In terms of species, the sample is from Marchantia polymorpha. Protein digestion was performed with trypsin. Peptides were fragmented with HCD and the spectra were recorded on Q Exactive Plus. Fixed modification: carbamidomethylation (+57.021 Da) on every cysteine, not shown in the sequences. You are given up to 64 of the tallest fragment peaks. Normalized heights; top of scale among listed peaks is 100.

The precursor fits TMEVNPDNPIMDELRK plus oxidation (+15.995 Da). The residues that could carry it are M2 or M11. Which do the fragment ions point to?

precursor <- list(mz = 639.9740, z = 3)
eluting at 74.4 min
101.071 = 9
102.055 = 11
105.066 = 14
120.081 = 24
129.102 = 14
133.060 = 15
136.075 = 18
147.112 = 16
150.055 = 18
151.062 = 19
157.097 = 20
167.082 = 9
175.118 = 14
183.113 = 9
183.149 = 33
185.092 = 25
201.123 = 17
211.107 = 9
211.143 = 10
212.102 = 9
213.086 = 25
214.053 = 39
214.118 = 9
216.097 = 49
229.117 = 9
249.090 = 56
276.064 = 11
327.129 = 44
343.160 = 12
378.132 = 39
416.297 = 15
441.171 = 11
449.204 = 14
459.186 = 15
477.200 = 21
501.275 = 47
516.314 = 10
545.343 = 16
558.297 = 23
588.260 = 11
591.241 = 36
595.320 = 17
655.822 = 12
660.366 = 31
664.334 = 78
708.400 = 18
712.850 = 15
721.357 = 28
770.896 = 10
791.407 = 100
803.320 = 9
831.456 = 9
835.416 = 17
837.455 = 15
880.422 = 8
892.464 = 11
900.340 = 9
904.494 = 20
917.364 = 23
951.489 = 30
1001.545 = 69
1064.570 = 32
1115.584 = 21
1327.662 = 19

M2 is the modified position, so the peptide reads TM[+15.9949]EVNPDNPIMDELRK. The observation of y11(2+) at 664.334, y6 at 791.407 and y8 at 1001.545 is consistent with M2 and inconsistent with M11.

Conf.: high
Explained peaks: {"147.11": "y1", "416.30": "y3", "545.34": "y4", "660.37": "y5", "791.41": "y6", "904.49": "y7", "1001.55": "y8", "501.28": "y8(2+)", "1115.58": "y9", "558.30": "y9(2+)", "1327.66": "y11", "664.33": "y11(2+)", "721.36": "y12(2+)", "770.90": "y13(2+)", "835.42": "y14(2+)", "249.09": "b2", "378.13": "b3", "477.20": "b4", "591.24": "b5", "803.32": "b7", "917.36": "b8", "129.10": "y1-H2O", "655.82": "y11-NH3(2+)", "712.85": "y12-NH3(2+)", "185.09": "b2-CH4SO", "459.19": "b4-H2O", "900.34": "b8-NH3", "449.20": "a4", "183.15": "int PI-CO", "201.12": "int EV-CO", "211.11": "int EV-H2O", "211.14": "int PI", "212.10": "int NP", "213.09": "int PD", "214.12": "int VN", "229.12": "int EV", "327.13": "int NPD", "343.16": "int EVN", "441.17": "int NPDN", "102.06": "Imm-E"}